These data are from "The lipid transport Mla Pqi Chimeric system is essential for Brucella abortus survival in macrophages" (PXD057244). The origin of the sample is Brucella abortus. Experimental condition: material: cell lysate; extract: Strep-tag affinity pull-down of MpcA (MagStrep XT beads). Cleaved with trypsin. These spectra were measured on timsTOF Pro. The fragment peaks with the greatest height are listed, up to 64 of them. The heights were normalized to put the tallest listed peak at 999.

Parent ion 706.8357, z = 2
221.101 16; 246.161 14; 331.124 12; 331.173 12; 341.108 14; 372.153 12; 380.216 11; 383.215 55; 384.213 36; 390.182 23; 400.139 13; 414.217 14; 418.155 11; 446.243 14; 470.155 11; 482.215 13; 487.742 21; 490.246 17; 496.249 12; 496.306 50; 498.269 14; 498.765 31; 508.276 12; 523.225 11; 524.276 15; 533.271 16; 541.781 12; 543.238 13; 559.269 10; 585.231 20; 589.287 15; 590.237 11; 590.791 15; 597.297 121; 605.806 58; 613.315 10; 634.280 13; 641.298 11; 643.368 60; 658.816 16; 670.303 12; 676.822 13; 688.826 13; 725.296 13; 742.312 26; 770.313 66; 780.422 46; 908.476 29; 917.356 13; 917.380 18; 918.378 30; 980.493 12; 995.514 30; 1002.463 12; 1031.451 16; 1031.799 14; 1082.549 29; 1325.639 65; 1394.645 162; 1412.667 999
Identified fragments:
m/z 246.161: y2 +AR
m/z 383.215: y3 +H
m/z 496.306: y4 +I
m/z 643.368: y5 +F
m/z 780.422: y6 +H
m/z 908.476: y7 +Q
m/z 995.514: y8 +S
m/z 498.269: y8^2
m/z 1082.549: y9 +S
m/z 541.781: y9^2
m/z 605.806: y10^2 +Q
m/z 1325.639: y11 +D
m/z 331.124: b3 +SDQ
m/z 418.155: b4 +S
m/z 770.313: b7 +SQH
m/z 917.380: b8 +F
m/z 533.271: y9-17^2
m/z 597.297: y10-17^2
m/z 400.139: b4-18
m/z 742.312: a7
m/z 1412.667: p
ID: SDQSSQHFIHAR
Estimated probability: 99%
PTMs: none; Error: -1.7 ppm; Share of listed intensity explained: 70%; Bond coverage: 10 of 11; From protein: Atz/Trz family protein (BruAb2_0305, Q579E6); Species: Brucella abortus; Order not shown by the fragments: A11-R12